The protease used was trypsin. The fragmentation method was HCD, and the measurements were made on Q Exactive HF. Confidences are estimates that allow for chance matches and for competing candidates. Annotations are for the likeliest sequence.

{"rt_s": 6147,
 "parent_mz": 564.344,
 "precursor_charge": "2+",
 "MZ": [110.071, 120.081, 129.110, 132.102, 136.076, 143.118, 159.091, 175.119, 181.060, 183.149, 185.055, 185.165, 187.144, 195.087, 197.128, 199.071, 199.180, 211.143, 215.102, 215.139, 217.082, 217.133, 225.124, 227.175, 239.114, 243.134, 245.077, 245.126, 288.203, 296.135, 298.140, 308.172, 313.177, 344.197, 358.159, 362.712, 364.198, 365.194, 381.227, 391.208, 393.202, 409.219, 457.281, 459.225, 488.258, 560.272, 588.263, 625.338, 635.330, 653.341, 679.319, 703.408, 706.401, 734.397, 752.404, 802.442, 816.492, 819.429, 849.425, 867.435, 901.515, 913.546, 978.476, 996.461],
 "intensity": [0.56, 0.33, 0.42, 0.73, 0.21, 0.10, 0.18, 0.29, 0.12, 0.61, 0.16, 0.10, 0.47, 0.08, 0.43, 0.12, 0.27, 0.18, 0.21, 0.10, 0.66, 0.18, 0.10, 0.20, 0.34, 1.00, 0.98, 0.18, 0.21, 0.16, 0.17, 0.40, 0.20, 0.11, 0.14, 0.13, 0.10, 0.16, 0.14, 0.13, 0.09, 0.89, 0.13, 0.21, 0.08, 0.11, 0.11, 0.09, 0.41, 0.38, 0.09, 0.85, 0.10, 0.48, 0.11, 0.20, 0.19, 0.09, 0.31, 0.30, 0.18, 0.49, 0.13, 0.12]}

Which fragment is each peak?
y1 +R	175.119
y2 +I	288.203
y6	703.408
y7 +I	816.492
y8 +P	913.546
y8²⁺	457.281
b2 +TL	215.139
b2-H2O	197.128
a2	187.144

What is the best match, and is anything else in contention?
TLPISLQSIR
Confidence in the match: firm
Could also be: -

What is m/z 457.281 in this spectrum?
m/z 457.281 is assigned as y8²⁺, that is, the last 8 residues (PISLQSIR), charge 2+.

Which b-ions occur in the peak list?
b2.

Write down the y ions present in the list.
y1, y2, y6, y7 and y8.

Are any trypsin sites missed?
Count: 0.